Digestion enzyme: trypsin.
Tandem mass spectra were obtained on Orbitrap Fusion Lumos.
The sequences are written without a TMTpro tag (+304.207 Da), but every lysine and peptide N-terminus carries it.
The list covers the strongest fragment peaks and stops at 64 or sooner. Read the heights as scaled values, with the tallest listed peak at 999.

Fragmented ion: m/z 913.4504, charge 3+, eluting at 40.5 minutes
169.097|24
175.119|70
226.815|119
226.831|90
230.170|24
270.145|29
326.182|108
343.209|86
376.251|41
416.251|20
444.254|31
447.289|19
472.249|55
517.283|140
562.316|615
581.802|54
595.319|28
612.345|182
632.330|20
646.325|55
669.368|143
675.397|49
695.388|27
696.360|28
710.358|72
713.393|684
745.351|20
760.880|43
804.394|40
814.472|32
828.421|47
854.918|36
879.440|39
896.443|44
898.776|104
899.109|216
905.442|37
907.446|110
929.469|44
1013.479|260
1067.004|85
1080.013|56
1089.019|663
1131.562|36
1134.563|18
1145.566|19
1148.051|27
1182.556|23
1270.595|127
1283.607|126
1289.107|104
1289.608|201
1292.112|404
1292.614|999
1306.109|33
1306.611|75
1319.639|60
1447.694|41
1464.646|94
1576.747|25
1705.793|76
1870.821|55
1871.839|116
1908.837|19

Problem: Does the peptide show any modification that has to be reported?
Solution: No, nothing to report.

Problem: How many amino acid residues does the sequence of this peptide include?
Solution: 23 residues long.

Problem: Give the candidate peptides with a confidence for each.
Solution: AADIRSDEEQTSTTTDTPATPAR
Confidence in the match: 99%
Next best: n/a

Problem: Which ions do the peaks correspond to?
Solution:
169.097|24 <int PA>
175.119|70 <y1>
226.815|119 <?>
226.831|90 <?>
230.170|24 <?>
270.145|29 <int TPA>
326.182|108 <y3-NH3>
343.209|86 <y3>
376.251|41 <b1>
416.251|20 <b5^2+>
444.254|31 <y4>
447.289|19 <b2>
472.249|55 <int DIRS>
517.283|140 <b7^2+>
562.316|615 <b3>
581.802|54 <b8^2+>
595.319|28 <y6-NH3>
612.345|182 <y6>
632.330|20 <?>
646.325|55 <b9^2+>
669.368|143 <?>
675.397|49 <b4>
695.388|27 <y7-H2O>
696.360|28 <y7-NH3>
710.358|72 <b10^2+>
713.393|684 <y7>
745.351|20 <?>
760.880|43 <b11^2+>
804.394|40 <b12^2+>
814.472|32 <b5-NH3>
828.421|47 <y8>
854.918|36 <b13^2+>
879.440|39 <?>
896.443|44 <b14-H2O^2+>
898.776|104 <?>
899.109|216 <?>
905.442|37 <b14^2+>
907.446|110 <precursor-H2O^3+>
929.469|44 <y9>
1013.479|260 <b16^2+>
1067.004|85 <?>
1080.013|56 <y20-H2O^2+>
1089.019|663 <y20^2+>
1131.562|36 <y11>
1134.563|18 <?>
1145.566|19 <b8-NH3>
1148.051|27 <b19^2+>
1182.556|23 <?>
1270.595|127 <?>
1283.607|126 <?>
1289.107|104 <?>
1289.608|201 <?>
1292.112|404 <?>
1292.614|999 <?>
1306.109|33 <?>
1306.611|75 <?>
1319.639|60 <y13>
1447.694|41 <y14>
1464.646|94 <?>
1576.747|25 <y15>
1705.793|76 <y16>
1870.821|55 <?>
1871.839|116 <?>
1908.837|19 <?>

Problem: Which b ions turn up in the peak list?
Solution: b1, b2, b3, b4, b5, b7, b8, b9, b10, b11, b12, b13, b14, b16 and b19.

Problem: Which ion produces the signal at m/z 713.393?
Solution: Assignment for m/z 713.393: y7, i.e. the last 7 residues (TPATPAR), charge 1+.

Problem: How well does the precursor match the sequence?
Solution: Theoretical m/z 913.4515; mass error -1.2 ppm.